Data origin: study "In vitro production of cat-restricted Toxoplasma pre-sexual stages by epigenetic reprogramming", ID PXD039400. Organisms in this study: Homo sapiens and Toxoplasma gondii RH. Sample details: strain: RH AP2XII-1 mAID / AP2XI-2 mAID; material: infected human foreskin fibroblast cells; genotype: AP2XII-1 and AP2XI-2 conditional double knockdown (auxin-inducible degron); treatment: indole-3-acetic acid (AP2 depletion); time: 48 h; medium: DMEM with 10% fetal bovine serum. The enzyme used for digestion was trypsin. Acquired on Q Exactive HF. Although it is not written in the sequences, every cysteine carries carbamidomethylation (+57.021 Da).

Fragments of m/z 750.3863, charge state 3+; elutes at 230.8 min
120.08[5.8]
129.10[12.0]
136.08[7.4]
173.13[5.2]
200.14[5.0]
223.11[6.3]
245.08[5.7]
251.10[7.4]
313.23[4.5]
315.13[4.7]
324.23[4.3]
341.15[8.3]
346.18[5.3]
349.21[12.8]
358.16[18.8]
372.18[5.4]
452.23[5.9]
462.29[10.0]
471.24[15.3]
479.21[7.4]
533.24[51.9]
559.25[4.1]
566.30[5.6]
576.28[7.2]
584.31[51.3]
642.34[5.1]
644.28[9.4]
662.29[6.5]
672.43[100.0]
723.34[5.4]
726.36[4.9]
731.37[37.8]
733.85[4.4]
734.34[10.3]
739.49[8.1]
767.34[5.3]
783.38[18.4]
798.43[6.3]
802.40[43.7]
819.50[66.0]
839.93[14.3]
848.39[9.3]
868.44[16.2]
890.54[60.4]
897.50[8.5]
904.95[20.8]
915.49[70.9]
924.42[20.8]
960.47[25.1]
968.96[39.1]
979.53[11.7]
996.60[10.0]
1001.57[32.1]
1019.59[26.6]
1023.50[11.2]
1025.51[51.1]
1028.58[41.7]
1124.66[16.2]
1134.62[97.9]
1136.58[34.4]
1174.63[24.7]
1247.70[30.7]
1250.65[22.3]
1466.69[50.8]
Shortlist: unidentified
Precursor neutral mass: 2248.137 Da